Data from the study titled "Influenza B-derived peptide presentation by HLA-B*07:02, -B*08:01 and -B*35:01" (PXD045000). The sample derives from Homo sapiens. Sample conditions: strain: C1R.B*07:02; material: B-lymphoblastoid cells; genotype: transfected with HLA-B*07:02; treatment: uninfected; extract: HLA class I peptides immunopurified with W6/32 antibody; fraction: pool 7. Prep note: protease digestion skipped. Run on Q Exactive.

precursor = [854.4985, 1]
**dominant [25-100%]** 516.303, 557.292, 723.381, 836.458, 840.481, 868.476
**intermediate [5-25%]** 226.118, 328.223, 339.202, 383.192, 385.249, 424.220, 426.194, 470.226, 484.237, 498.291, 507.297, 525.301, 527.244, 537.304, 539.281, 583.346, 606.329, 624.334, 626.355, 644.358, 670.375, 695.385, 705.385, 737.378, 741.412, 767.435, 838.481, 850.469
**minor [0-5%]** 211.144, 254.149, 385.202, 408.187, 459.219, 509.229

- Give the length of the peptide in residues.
  It contains 8 residues.

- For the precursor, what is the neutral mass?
  The value is 853.491 Da, the product of (m/z − 1.00728) and 1.

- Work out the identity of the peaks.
  - y5, 516.30
- y6 +Q, 644.36
- y7 +P, 741.41
- b2 +LP, 211.14
- b3 +Q, 339.20
- b5 +PT, 537.30
- b6 +S, 624.33
- y5-H2O, 498.29
- y6-H2O, 626.36
- b6-H2O, 606.33
- internal-PQPT, 424.22

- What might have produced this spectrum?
  LPQPTSVL (secure)

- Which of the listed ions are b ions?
  b2, b3, b5 and b6.

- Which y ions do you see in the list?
  y5, y6 and y7.